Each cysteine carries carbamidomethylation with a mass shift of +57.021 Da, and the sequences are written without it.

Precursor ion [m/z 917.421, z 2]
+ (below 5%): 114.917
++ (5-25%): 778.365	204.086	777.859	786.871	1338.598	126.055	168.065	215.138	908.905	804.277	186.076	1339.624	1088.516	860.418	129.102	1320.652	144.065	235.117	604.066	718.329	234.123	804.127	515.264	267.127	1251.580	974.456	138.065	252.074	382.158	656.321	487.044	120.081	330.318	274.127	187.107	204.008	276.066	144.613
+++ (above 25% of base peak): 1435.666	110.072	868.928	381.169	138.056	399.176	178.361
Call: NFHPSYNINRPSICD - 90%
Formula: C79H116N24O25S | Calculated mass: 1832.8264 Da | Matched intensity: 51% | Backbone bonds with an ion: 6 of 14 | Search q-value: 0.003 | Observed mass: 1832.827 Da | Peptide ends: one end was not made by the enzyme | Residues the ladder does not order: N1-F2, I8-D15
Labelled peaks:
H immonium	110.072
F immonium	120.081
a2	234.123
HP internal	235.117
y2-18	276.066
b3-18	381.169
b3-17	382.158
b3	399.176
y12^2	718.329
y13-18^2	777.859
y13-17^2	778.365
y13^2	786.871
prec-17^2	908.905
y8	974.456
y9	1088.516
y10	1251.580
y11	1338.598
y12	1435.666

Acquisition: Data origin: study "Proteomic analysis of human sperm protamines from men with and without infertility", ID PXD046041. Organism of origin: Homo sapiens. Hypotonic sperm lysis, reduction/alkylation, HCl acid extraction and TCA precipitation of protamines; SDS-PAGE protamine 1/2 bands digested with trypsin, chymotrypsin or elastase; nanoLC C18 30 min gradient, Orbitrap Fusion Lumos data-dependent MS/MS. Conditions of this sample: material: sperm; extract: acid-extracted protamines, gel bands of protamine 1 and 2. For digestion, trypsin was used. MS used: Orbitrap Fusion Lumos.